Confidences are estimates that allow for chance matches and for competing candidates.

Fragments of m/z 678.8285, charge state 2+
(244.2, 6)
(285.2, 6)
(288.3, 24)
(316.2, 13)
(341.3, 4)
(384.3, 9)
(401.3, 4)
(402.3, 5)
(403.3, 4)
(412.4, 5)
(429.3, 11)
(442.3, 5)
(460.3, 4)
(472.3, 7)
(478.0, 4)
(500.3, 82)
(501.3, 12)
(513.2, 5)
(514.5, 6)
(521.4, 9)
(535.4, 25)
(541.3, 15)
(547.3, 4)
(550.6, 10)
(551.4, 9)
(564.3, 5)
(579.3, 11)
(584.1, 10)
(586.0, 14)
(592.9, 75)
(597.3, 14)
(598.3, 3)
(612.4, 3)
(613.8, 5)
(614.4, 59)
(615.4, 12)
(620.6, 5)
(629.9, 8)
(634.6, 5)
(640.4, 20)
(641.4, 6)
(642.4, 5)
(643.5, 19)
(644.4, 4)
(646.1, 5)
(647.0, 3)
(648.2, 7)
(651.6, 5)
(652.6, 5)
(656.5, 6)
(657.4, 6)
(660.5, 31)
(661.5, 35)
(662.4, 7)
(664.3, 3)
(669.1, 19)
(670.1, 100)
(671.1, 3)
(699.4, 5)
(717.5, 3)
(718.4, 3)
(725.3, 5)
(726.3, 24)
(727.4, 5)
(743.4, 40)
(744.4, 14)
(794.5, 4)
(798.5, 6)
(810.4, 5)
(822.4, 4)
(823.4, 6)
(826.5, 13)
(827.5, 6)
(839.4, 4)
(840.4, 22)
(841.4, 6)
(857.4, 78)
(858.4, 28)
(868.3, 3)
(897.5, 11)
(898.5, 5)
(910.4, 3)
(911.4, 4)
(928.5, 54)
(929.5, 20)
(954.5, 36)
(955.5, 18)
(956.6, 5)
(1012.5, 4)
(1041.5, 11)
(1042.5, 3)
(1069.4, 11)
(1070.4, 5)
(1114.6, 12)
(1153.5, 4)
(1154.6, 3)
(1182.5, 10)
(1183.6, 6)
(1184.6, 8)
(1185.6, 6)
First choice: GEEIANENPDIR
ID confidence: 90%
Modifications: none; Molecular formula: C55H89N17O23; Calculated monoisotopic mass: 1355.6317 Da; Precursor mass error: +7.9 ppm; Share of listed intensity explained: 56%; Backbone bonds with an ion: 9 of 11; Neutral mass: 1355.642 Da; Residues the ladder does not order: G1-E2, N8-P9
Fragment ions: 288.3 y2, 403.3 y3, 614.4 y5, 743.4 y6, 857.4 y7, 928.5 y8, 1041.5 y9, 521.4 y9(2+), 586.0 y10(2+), 316.2 b3, 429.3 b4, 954.5 b9, 1069.4 b10, 1182.5 b11, 726.3 b7-NH3, 840.4 b8-NH3, 401.3 a4, 472.3 a5, 500.3 y4 or b5, 597.3 b6-NH3 or y5-NH3, 670.1 precursor-H2O(2+), 615.4 y5+i, 727.4 b7-NH3+i, 744.4 y6+i, 841.4 b8-NH3+i, 858.4 y7+i, 929.5 y8+i, 955.5 b9+i, 1042.5 y9+i, 1070.4 b10+i, 1183.6 b11+i

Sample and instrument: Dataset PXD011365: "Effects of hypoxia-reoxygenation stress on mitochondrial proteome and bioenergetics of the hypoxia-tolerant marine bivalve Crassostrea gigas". Sample from Magallana gigas. Experimental condition: material: gill mitochondria; extract: phosphoprotein-enriched mitochondrial proteins. Peptides were produced with trypsin as the protease. MS2 resolution: low (0.5 m/z tolerance).